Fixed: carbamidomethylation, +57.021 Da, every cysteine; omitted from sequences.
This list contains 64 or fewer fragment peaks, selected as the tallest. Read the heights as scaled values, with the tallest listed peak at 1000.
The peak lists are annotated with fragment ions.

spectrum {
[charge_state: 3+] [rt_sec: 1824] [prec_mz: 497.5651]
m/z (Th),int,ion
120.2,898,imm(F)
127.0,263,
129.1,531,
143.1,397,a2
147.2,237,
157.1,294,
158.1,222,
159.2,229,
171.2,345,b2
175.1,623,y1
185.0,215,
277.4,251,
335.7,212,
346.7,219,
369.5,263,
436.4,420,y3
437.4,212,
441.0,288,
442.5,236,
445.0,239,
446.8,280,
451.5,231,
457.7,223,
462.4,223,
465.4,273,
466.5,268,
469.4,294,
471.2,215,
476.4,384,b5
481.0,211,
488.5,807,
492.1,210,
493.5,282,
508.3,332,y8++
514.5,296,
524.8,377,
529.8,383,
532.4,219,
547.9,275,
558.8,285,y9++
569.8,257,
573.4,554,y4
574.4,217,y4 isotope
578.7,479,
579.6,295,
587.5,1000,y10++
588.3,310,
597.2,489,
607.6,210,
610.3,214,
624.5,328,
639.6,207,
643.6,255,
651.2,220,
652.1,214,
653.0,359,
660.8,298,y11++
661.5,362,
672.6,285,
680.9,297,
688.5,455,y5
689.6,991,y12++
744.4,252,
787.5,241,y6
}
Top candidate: LGFGTNNVDHCTR
Probability correct: 99%
Elemental formula: C61H95N21O21S
Monoisotopic mass: 1489.6732 Da
Mass error: +0.2 ppm
Bond coverage: 10 of 12
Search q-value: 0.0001
Neutral mass: 1489.673 Da

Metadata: Sample: Methylorubrum extorquens PA1. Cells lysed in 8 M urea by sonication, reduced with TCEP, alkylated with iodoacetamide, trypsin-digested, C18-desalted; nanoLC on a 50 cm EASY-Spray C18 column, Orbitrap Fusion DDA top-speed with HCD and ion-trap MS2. Sample details: strain: PA1; material: bacterial cells. Digestion protease: trypsin. These are HCD spectra acquired on Orbitrap Fusion. Fragment m/z values are accurate only to about 0.5.